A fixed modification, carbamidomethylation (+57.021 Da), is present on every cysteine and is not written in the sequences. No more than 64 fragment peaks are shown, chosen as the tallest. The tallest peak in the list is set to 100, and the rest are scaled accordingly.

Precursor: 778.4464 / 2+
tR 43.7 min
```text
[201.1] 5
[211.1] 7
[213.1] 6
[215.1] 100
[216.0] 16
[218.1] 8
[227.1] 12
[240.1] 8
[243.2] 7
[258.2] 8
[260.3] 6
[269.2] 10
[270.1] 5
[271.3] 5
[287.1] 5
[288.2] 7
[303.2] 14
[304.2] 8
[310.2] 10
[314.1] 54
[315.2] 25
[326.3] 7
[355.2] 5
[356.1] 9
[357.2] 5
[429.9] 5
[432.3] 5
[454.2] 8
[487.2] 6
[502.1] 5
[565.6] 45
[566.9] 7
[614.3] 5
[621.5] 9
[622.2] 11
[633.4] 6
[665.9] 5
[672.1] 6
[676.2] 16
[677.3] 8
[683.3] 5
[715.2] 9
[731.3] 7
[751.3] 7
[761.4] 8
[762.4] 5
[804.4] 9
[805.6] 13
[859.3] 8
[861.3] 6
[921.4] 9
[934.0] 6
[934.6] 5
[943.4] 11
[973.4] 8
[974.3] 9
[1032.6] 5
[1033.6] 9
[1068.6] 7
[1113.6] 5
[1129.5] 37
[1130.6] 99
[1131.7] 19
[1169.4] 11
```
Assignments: 215.1 [b2], 303.2 [y2], 314.1 [b3], 432.3 [y3], 565.6 [y9++], 622.2 [y10++], 676.2 [y5], 677.3 [y5 isotope], 804.4 [y6], 1032.6 [y8], 1129.5 [y9]
Assignment: TLVLPVEQPFEKR - 0.99
Molecular formula: C72H118N18O20
Share of listed intensity explained: 37%
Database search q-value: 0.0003
Protein match: Indole-3-glycerol phosphate synthase (trpC, P03964)
Taxon: Bacillus subtilis

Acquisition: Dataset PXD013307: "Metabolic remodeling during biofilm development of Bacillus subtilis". The sample comes from Bacillus subtilis subsp. subtilis NCIB 3610 = ATCC 6051 = DSM 10. The sample: strain: NCIB 3610; material: pellicle biofilm cells; time: 32 h. Enzymatic digestion was performed using trypsin. The fragments were produced by HCD. Expect fragment mass errors of up to 0.5 m/z.